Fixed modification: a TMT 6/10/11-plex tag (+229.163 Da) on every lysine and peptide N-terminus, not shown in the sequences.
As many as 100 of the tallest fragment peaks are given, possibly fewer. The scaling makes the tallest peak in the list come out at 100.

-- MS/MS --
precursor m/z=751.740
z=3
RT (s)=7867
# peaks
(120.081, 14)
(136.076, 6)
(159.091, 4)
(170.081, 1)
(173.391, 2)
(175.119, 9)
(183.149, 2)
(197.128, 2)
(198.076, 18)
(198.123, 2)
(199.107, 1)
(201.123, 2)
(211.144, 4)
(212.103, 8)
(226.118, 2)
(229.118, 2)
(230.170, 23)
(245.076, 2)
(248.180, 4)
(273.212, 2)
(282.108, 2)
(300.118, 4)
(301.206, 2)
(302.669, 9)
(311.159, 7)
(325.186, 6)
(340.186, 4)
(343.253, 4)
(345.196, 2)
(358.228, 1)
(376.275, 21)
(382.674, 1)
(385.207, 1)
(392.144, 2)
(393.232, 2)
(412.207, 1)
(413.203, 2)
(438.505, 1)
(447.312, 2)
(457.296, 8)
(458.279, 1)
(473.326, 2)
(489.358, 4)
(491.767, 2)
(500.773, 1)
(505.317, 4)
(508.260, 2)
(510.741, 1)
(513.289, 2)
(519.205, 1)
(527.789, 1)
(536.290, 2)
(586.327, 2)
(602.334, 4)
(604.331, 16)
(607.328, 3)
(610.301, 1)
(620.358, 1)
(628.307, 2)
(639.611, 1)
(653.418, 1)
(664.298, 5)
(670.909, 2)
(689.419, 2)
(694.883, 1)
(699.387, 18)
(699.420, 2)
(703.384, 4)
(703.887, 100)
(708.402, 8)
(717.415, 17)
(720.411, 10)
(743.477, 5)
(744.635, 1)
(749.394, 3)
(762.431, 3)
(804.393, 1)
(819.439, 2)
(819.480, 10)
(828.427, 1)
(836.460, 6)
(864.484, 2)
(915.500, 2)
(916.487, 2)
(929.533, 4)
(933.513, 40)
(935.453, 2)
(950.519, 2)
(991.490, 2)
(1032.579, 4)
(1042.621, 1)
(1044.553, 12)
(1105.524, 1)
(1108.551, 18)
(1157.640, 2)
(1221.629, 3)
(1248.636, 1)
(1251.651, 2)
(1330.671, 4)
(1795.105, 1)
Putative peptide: QVM(ox)IFEDLVPQGYTVIR (almost certain)
Mods: oxidation on M3
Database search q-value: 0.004
Order taken from the database: E6-D7, G12-I16
Fragment ions: 933.513 y8; 230.170 whole tag; 1108.551 b7; 717.415 b4; 604.331 b3; 120.081 immonium F; 1044.553 b7-CH4SO; 175.119 y1; 457.296 b2; 708.402 y6; 136.076 immonium Y; 325.186 int. VPQ; 836.460 y7; 1032.579 y9; 929.533 b6-CH4SO; 1221.629 b8; 916.487 y8-NH3; 864.484 b5; 392.144 int. FED; 915.500 y8-H2O; 819.439 y7-NH3; 689.419 a4; 1157.640 b8-CH4SO; 358.228 b1; 653.418 b4-CH4SO

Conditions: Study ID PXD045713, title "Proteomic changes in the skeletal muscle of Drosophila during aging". The sample was taken from Drosophila melanogaster. The sample: run type: fraction series; strain: w1118; material: thorax (skeletal muscle), male; mixed conditions: age 1 week and 8 weeks; fraction: 1. Digestion: trypsin. Instrument = Orbitrap Fusion; fragmentation = HCD.